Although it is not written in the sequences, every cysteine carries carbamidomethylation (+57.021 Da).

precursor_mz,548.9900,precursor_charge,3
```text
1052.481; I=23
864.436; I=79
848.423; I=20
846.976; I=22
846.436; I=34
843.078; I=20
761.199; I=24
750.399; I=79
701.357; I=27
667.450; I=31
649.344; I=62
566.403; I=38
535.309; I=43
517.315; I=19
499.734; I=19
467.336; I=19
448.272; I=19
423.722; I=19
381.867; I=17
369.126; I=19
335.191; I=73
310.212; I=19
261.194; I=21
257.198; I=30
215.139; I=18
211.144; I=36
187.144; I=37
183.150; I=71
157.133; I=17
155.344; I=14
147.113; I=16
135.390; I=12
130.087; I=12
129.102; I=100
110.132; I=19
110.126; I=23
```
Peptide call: KKPIVTINTNSISTK via the M+1 peak (75%); alternatively KKPIVTIN[Deamidated]TNSISTK (15%)
Source protein: Zinc finger MYM-type protein 4 (ZMYM4, Q5VZL5)
Precursor neutral mass: 1643.948 Da (M+1 peak)
Peak assignments (first sequence): 129.102 [b2^2]; 864.436 [y8]; 750.399 [y7]; 335.191 [y3]; 183.150 [int PI-CO]; 649.344 [y6]; 535.309 [y5]; 566.403 [b5]; 187.144 [int TI-CO]; 211.144 [int PI]; 846.436 [y8-H2O]; 667.450 [b6]; 257.198 [b2]; 467.336 [b4]; 448.272 [y4]; 310.212 [int PIV]; 423.722 [y8-H2O^2]; 215.139 [int TI]; 147.113 [y1]; 130.087 [y1-NH3]

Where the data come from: Source species: Homo sapiens. The protease used was trypsin. Fragmentation mode: HCD.